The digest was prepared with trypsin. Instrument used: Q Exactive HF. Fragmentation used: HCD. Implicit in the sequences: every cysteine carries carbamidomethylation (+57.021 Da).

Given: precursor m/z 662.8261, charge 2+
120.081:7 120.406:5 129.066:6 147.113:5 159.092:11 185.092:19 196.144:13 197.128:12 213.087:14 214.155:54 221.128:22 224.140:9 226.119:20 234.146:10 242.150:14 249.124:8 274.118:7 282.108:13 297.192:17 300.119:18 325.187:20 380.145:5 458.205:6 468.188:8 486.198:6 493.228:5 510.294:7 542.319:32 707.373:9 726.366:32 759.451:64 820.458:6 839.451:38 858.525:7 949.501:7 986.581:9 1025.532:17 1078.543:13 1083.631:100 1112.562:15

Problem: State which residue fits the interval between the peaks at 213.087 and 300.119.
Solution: The two peaks differ by 87.032; this matches serine (S), residue mass 87.032.

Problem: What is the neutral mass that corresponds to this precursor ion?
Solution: In daltons, 1323.638, from (m/z − 1.00728) × 2.

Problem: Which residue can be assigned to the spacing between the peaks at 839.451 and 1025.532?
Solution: Difference 186.081, in line with tryptophan (W) (residue mass 186.079).

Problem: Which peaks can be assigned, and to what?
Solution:
147.11 y1
159.09 Imm-W
185.09 a2
213.09 b2
234.15 y2
282.11 b3-H2O
300.12 b3
380.15 int(SEY)
458.21 a4
468.19 b4-H2O
486.20 b4
493.23 int(ISEY)
510.29 y4
726.37 y6
839.45 y7
1025.53 y8
1112.56 y9

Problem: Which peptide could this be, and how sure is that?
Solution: DPSWISEYISK 99%